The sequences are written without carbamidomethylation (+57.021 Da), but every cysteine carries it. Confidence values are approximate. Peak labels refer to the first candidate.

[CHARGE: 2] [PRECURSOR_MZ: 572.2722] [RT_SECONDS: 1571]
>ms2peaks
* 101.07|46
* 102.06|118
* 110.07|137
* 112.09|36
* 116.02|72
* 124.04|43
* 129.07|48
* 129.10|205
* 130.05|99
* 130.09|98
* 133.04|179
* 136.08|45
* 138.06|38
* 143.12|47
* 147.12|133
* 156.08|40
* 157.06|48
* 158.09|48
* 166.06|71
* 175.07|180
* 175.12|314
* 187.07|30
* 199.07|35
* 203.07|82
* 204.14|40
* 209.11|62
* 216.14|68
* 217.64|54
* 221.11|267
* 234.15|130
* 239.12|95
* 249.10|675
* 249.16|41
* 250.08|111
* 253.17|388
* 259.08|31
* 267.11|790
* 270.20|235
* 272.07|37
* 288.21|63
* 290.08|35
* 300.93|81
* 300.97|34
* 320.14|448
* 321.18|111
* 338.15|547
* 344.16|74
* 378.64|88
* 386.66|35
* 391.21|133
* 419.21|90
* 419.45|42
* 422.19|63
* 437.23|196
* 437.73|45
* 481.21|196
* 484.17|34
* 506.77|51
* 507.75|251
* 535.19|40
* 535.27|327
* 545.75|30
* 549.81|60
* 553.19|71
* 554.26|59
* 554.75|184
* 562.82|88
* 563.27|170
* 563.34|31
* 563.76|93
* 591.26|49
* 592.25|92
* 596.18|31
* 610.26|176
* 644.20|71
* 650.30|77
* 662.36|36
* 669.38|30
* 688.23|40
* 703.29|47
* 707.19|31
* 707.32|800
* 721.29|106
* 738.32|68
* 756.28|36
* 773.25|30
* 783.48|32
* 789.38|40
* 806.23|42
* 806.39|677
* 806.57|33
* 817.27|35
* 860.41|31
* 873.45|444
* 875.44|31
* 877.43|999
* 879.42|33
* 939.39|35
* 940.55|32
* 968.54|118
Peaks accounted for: y(1) (175.12) | y(3) (422.19) | y(4) (535.27) | y(5) (650.30) | y(6) (707.32) | y(7) (806.39) | y(8) (877.43) | y(9)^2+ (507.75) | b(2) (267.11) | b(3) (338.15) | y(1)-17 (158.09) | y(8)-17 (860.41) | b(2)-18 (249.10) | b(3)-18 (320.14) | b(4)-18 (419.21) | b(6)-18 (591.26) | a(1) (102.06) | a(2) (239.12) | precursor-18^2+ (563.27) | precursor-17^2+ (563.76) | int HA (209.11) | Imm-H (110.07) | Imm-R-17 (112.09) | Imm-C(cam) (133.04)
Peptide candidates:
1) EHAVGDICSR 99%
PTMs: only the fixed ones
Theoretical neutral mass: 1142.5139 Da
Intensity explained: 53%
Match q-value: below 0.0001
Precursor neutral mass: 1142.530 Da
Order taken from the database: C8-S9

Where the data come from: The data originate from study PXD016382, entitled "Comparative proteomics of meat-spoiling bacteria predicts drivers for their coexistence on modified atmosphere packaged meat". Sample details: material: bacterial cells; medium: meat simulation medium; time: exponential growth phase. Enzyme: trypsin. Spectra were recorded on Q Exactive HF-X using HCD fragmentation.